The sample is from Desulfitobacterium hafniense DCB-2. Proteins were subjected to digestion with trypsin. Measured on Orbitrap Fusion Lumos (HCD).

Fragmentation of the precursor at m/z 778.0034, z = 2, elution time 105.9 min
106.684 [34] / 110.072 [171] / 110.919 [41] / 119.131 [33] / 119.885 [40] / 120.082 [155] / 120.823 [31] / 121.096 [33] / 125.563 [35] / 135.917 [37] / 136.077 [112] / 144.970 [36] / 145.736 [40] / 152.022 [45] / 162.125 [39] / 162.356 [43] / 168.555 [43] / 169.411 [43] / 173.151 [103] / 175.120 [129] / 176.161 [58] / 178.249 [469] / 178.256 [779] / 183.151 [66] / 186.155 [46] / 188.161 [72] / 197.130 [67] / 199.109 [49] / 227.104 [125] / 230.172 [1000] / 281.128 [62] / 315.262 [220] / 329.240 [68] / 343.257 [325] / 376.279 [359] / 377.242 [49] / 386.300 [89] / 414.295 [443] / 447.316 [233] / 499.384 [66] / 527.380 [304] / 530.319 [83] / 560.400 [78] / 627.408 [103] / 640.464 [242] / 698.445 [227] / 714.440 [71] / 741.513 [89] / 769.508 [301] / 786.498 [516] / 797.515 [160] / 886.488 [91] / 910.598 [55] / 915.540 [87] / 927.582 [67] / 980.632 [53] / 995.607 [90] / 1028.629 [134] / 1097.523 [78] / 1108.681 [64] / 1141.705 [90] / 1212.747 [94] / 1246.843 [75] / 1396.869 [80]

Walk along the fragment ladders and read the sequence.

Since the precursor at m/z 778.0034 has charge 2+, its neutral mass is 1553.992 Da.

The y-ion series, read from the C-terminus, with a start of 19.018 (water plus a proton):
y1 376.279: +357.261 = K(+229.16)
y2 447.316: +71.037 = A
y3 560.400: +113.084 = L/I
y5 786.498: +226.098 = maybe E + P; order not shown
y6 915.540: +129.042 = E
y7 1028.629: +113.089 = L/I
y8 1141.705: +113.076 = L/I
y9 1212.747: +71.042 = A
MH+ exceeds the last y ion by 342.25, corresponding to L/I with the terminal +229.16

b ladder as read from the N-terminus, with a proton (1.007) as the base:
b1 343.257: +342.250 = L/I with the terminal +229.16
b2 414.295: +71.038 = A
b3 527.380: +113.085 = L/I
b4 640.464: +113.084 = L/I
b5 769.508: +129.044 = E
b7 995.607: +226.099 = maybe E + P; order not shown
b8 1108.681: +113.074 = L/I
MH+ minus water minus the last b ion: 428.31 = maybe A + K(+229.16); order not shown

Result: (tmt)-LALLE[gap 226.099]LAK(tmt), incomplete where a mass is shown. Any L could be I.

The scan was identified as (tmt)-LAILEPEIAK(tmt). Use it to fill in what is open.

PE accounts for the 226.099 gap (calc. 226.095).
The peptide's calculated mass is 1553.980 Da.

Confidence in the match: 99%
Fragment ions:
int. EP-CO: 199.109
int. EP: 227.104
whole tag: 230.172
a1: 315.262
b1: 343.257
y1: 376.279
a2: 386.300
b2: 414.295
y2: 447.316
a3: 499.384
b3: 527.380
y3: 560.400
b4: 640.464
a5: 741.513
b5: 769.508
y5: 786.498
y6: 915.540
b7: 995.607
y7: 1028.629
b8: 1108.681
y8: 1141.705
y9: 1212.747